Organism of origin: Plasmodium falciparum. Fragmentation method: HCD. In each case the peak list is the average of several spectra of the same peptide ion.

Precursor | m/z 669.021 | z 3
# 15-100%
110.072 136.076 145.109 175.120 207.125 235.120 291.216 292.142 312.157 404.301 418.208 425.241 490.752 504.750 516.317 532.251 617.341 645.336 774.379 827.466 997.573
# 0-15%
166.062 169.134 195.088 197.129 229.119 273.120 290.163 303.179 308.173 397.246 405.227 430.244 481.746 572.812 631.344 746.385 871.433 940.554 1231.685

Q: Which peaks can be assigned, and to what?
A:
175.120,y1
516.317,y4
631.344,y5
827.466,y7
940.554,y8
997.573,y9
1231.685,y11
303.179,b2
418.208,b3
532.251,b4
645.336,b5
774.379,b6
871.433,b7
504.750,b8^2
273.120,y2-NH3
617.341,a5
746.385,a6
169.134,internal PV-CO
195.088,internal HG
197.129,internal PV
207.125,internal PH-CO
229.119,internal DL
235.120,internal PH
292.142,internal PHG
308.173,internal HGI
312.157,internal PVD
405.227,internal PHGI
425.241,internal IPVD
110.072,immonium H
145.109,intact tag

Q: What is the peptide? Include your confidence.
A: [iTRAQ4plex]-GTDNIEPHGIPVDLLDR - 99%

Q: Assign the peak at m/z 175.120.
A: The ion observed at m/z 175.120 is y1. It represents the last residue (R), charge 1+.

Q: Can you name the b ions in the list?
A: b2, b3, b4, b5, b6, b7 and b8.

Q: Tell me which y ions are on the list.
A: y1, y4, y5, y7, y8, y9 and y11.